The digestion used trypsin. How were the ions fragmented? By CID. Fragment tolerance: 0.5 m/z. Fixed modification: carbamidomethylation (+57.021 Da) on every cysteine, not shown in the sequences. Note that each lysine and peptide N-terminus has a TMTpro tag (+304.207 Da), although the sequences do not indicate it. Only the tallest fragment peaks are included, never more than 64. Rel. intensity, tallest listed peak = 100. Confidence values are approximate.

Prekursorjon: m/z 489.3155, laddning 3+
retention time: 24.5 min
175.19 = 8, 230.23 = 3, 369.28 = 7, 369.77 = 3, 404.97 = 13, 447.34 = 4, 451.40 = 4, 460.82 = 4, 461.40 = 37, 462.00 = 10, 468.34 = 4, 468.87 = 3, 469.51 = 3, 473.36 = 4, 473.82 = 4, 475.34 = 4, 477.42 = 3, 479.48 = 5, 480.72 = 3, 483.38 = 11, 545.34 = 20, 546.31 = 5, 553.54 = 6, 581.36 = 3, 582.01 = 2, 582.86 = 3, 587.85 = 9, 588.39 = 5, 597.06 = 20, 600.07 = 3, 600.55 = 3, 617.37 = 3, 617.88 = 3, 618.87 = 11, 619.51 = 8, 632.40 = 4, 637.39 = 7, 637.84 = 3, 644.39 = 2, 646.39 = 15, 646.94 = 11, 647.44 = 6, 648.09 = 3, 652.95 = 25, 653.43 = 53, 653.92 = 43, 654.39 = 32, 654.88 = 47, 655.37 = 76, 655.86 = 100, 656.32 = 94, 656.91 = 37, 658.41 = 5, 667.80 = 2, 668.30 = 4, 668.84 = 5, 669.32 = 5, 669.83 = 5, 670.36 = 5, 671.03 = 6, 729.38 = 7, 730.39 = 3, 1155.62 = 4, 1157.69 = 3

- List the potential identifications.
  KAIPSSVR (very strong, 99%)

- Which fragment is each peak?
  y1 175.19, b2++ 404.97, b3++ 461.40, p-H2O+++ 483.38, y5 545.34, y5 isotope 546.31, b5++ 553.54, b6-H2O++ 587.85, b6++ 597.06, b7++ 646.39, y6 658.41, y7 729.38, y7 isotope 730.39

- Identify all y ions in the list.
  y1, y5, y6 and y7.

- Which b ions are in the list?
  b2, b3, b5, b6 and b7.

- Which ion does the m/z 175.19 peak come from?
  m/z 175.19 is identified as y1, representing the last residue (R), charge 1+.